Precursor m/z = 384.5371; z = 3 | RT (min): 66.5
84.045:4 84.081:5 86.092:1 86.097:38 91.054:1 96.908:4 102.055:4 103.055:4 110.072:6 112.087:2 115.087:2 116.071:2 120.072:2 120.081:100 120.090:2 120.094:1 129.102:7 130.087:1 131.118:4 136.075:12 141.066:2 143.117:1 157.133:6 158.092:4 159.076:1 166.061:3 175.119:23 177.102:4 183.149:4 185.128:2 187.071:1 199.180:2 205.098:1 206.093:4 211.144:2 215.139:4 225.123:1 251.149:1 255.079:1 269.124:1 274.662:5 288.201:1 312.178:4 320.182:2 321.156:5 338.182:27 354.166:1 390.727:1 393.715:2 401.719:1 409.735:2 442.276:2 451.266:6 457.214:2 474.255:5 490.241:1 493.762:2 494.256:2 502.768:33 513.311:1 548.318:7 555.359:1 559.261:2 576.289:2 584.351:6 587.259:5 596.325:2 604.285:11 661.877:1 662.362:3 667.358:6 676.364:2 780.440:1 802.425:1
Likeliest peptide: FGERNPIYR
Estimated probability: 0.99
Modified residues: none
Molecular formula: C52H78N16O14
Calculated monoisotopic mass: 1150.5883 Da
Cleavages seen: 8 of 8
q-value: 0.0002
Peak annotations:
immonium E-H2O	84.05
immonium L/I	86.10
immonium E	102.06
immonium R-NH3	112.09
immonium F	120.08
immonium Y	136.08
y1-NH3+	158.09
internal GE-CO	159.08
y1+	175.12
a2+	177.10
internal PI-CO	183.15
internal GE	187.07
b2+	205.10
internal PI	211.14
y4++	274.66
y2-NH3+	321.16
y2+	338.18
y6++	409.74
y3+	451.27
internal GERN	457.21
y7++	474.26
b4+	490.24
y8-H2O++	493.76
y8-NH3++	494.26
y8++	502.77
y4+	548.32
a5+	576.29
b5-NH3+	587.26
b5+	604.29
y5+	662.36

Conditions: The sample was sourced from Phormidium sp. OSCR. Conditions of this sample: material: cell pellet; treatment: 13C-bicarbonate (2% 13C); setting: stirred photobioreactor, 16:8 h light:dark. The peptides come from proteins digested with trypsin. The instrument was Q Exactive, and the fragmentation method was HCD.